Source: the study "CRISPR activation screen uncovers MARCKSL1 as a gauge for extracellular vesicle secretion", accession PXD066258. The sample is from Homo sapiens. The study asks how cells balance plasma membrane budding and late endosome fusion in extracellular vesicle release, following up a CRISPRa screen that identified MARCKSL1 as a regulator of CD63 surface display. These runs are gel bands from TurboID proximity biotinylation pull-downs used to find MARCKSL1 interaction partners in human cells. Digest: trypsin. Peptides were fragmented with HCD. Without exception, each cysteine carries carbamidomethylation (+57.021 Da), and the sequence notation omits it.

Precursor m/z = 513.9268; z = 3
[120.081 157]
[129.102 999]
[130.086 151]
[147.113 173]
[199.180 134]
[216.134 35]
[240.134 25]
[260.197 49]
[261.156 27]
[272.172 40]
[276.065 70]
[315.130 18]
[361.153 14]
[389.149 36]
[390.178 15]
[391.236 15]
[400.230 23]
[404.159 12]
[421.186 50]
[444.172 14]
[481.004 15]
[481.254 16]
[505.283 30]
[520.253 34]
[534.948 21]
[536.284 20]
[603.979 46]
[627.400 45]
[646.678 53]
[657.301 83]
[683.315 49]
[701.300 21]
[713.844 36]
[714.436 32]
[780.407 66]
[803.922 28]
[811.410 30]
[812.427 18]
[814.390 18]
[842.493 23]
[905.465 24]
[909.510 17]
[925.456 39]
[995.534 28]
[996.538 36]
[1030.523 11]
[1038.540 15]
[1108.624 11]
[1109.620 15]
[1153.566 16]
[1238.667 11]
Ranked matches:
- LLCDINKYVCNK, probability 0.99
Elemental formula: C66H110N18O20S2; Precursor error: +0.0 ppm; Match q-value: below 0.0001; Source protein: Zinc finger FYVE domain-containing protein 16 (ZFYVE16, Q7Z3T8); Residues: 1000-1011; Protein's organism: Homo sapiens; Order taken from the database: none
Interpreted peaks: 129.102 = y1-H2O | 130.086 = y1-NH3 | 147.113 = y1 | 199.180 = a2 | 261.156 = y2 | 389.149 = int(LCD) | 391.236 = int(KYV) | 404.159 = y3-NH3 | 421.186 = y3 | 520.253 = y4 | 657.301 = y10²⁺ | 683.315 = y5 | 713.844 = y11²⁺ | 811.410 = y6 | 925.456 = y7 | 1038.540 = y8 | 1153.566 = y9